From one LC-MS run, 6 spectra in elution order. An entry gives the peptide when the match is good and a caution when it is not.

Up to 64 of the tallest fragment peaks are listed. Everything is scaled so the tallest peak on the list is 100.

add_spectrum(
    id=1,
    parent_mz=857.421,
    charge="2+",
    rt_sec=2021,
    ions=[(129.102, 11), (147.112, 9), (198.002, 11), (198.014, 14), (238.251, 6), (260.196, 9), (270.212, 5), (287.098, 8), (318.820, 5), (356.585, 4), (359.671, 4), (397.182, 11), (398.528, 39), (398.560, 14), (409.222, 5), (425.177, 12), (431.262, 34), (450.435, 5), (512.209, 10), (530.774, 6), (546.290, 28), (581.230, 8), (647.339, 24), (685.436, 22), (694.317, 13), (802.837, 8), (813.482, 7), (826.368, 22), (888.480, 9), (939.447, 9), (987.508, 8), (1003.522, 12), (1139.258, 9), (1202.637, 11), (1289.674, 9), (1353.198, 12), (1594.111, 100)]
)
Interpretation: ATDHSSINIQTN(deam)GNLK
Assignment confidence: 98%
Not ruled out: none close
Calculated monoisotopic mass: 1712.8329 Da; Matched intensity: 44%; Bond coverage: 9 of 15
Fragment ions: 147.112 y(1), 260.196 y(2), 431.262 y(4), 546.290 y(5), 647.339 y(6), 888.480 y(8), 1202.637 y(11), 1289.674 y(12), 425.177 b(4), 512.209 b(5), 826.368 b(8), 939.447 b(9), 129.102 y(1)-H2O, 581.230 b(6)-H2O, 694.317 b(7)-H2O, 397.182 a(4), 287.098 N(deam)GN internal

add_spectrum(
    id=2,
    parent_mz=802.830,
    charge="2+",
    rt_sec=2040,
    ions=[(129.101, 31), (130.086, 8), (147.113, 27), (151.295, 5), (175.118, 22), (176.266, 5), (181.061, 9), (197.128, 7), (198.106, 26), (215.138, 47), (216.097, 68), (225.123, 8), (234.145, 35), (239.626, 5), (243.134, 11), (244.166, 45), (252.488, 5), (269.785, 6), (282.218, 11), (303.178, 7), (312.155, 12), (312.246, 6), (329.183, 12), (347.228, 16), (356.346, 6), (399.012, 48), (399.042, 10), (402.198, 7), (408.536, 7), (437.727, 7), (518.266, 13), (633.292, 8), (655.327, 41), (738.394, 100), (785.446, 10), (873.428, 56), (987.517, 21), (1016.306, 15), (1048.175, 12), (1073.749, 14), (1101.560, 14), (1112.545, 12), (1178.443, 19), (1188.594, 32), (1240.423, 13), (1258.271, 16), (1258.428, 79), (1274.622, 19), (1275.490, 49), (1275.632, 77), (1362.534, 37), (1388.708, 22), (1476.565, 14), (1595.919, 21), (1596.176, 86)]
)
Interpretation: ELSPSC(cam)EGC(cam)TDLSK, carrying a sodium ion in place of a proton (+21.982 Da) at an undetermined site
Assignment confidence: 40%
Not ruled out: none close
Fragment ions: 147.113 y(1), 234.145 y(2), 347.228 y(3), 1178.443 y(10), 1275.490 y(11), 1362.534 y(12), 243.134 b(2), 1258.428 b(11), 129.101 y(1)-H2O, 130.086 y(1)-NH3, 225.123 b(2)-H2O, 312.155 b(3)-H2O, 1240.423 b(11)-H2O, 215.138 a(2)

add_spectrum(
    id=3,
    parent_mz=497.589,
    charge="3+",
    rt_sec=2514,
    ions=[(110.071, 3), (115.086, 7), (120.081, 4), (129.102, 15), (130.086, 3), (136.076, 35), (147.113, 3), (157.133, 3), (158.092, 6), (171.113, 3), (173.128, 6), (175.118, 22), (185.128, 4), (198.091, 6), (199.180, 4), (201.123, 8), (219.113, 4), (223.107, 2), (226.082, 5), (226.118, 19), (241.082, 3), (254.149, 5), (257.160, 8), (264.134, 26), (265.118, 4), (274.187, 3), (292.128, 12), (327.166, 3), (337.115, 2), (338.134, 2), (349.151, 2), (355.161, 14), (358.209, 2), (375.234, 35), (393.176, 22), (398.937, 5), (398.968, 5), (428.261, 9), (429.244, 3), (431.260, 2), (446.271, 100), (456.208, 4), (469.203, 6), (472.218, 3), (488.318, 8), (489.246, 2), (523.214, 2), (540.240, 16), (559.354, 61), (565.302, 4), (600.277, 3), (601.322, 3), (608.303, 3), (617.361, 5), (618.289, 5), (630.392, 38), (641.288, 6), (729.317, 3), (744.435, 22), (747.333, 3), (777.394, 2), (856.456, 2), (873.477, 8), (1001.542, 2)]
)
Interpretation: (cam)-AYTPQENALATVR
Assignment confidence: 75%
Not ruled out: none close
Fragment ions: 175.118 y(1), 274.187 y(2), 375.234 y(3), 446.271 y(4), 559.354 y(5), 630.392 y(6), 744.435 y(7), 873.477 y(8), 1001.542 y(9), 292.128 b(2), 393.176 b(3), 618.289 b(5), 747.333 b(6), 158.092 y(1)-NH3, 257.160 y(2)-NH3, 358.209 y(3)-NH3, 428.261 y(4)-H2O, 429.244 y(4)-NH3, 856.456 y(8)-NH3, 472.218 b(4)-H2O, 600.277 b(5)-H2O, 729.317 b(6)-H2O, 264.134 a(2), 157.133 AL-CO internal, 173.128 TV-CO internal, 185.128 AL internal, 201.123 TV internal, 226.118 PQ internal, 265.118 YT internal, 327.166 TPQ internal, 355.161 PQE internal, 456.208 TPQE internal, 469.203 PQEN internal, 540.240 PQENA internal, 136.076 immonium Y

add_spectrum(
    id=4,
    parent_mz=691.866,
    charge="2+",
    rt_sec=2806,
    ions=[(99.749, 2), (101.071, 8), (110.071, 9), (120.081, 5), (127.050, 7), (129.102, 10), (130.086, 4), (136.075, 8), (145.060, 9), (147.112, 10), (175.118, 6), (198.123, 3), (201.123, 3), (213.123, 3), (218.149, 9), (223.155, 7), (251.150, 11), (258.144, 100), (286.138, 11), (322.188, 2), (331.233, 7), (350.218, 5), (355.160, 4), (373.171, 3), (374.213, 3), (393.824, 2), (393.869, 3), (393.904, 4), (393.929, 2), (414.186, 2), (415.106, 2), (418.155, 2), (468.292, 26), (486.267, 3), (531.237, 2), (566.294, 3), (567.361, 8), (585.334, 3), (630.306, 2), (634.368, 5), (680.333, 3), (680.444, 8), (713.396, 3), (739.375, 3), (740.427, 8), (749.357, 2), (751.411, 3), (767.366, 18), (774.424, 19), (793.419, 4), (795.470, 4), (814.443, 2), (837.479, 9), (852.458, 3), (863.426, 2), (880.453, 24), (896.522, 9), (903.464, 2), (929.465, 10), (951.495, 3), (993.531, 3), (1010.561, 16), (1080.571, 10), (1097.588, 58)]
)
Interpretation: (cam)-DLSNTDLVHIAK
Assignment confidence: 70%
Not ruled out: none close
Fragment ions: 147.112 y(1), 218.149 y(2), 331.233 y(3), 468.292 y(4), 567.361 y(5), 680.444 y(6), 795.470 y(7), 896.522 y(8), 1010.561 y(9), 1097.588 y(10), 286.138 b(2), 373.171 b(3), 129.102 y(1)-H2O, 130.086 y(1)-NH3, 201.123 y(2)-NH3, 993.531 y(9)-NH3, 1080.571 y(10)-NH3, 355.160 b(3)-H2O, 145.060 a(1), 258.144 a(2), 223.155 HI-CO internal, 251.150 HI internal, 322.188 HIA internal, 350.218 LVH internal, 418.155 SNTD internal, 110.071 immonium H

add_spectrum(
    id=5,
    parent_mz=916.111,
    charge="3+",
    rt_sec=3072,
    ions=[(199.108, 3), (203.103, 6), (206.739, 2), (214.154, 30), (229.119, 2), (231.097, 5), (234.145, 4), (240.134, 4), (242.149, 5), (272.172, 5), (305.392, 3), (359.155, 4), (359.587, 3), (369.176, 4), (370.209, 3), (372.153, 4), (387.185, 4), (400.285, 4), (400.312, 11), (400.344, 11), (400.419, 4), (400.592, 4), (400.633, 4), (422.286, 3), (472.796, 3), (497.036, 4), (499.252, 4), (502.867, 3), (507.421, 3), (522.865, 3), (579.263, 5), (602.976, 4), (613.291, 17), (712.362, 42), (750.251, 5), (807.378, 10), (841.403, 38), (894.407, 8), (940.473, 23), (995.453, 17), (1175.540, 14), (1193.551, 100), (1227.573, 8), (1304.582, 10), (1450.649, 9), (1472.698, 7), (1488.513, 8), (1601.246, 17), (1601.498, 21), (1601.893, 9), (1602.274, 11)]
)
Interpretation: (cam)-AIQENVEVVGVTEQPTTSVESEESK
Assignment confidence: 75%
Not ruled out: none close
Fragment ions: 234.145 y(2), 579.263 y(5), 807.378 y(7), 894.407 y(8), 995.453 y(9), 1193.551 y(11), 1450.649 y(13), 242.149 b(2), 370.209 b(3), 499.252 b(4), 613.291 b(5), 712.362 b(6), 841.403 b(7), 940.473 b(8), 1175.540 y(11)-H2O, 1304.582 y(12)-NH3, 214.154 a(2), 199.108 PT internal, 203.103 TT internal, 229.119 VE internal, 231.097 TE internal, 359.155 TEQ internal, 372.153 QEN internal, 387.185 GVTE internal

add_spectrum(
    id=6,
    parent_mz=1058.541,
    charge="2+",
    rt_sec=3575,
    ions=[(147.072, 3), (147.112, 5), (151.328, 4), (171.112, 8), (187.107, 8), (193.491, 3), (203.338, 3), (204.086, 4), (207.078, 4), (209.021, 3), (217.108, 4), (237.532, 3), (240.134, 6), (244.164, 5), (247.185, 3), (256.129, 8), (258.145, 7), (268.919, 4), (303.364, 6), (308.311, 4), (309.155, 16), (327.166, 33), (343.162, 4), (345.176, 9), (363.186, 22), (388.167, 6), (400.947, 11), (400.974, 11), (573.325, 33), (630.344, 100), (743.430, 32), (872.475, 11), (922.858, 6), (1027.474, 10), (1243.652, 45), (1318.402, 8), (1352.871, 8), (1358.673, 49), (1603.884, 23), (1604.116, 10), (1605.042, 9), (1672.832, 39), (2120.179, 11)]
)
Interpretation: AVSSVSNLN(deam)GNSLEIGPLSEK
Assignment confidence: 90%
Not ruled out: none close
Calculated monoisotopic mass: 2115.0695 Da; Matched intensity: 70%; Bond coverage: 12 of 20
Fragment ions: 147.112 y(1), 363.186 y(3), 573.325 y(5), 630.344 y(6), 743.430 y(7), 872.475 y(8), 1243.652 y(12), 1358.673 y(13), 1672.832 y(16), 171.112 b(2), 258.145 b(3), 345.176 b(4), 240.134 b(3)-H2O, 327.166 b(4)-H2O, 1027.474 b(11)-NH3, 187.107 VS internal, 343.162 NLN(deam) internal

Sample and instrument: Species sampled: Schistosoma mansoni. Sample details: material: esophageal fragment of adult worm; time: adult, 45 days after mouse infection. Peptides were produced with trypsin as the protease. Spectrometer: Q Exactive HF.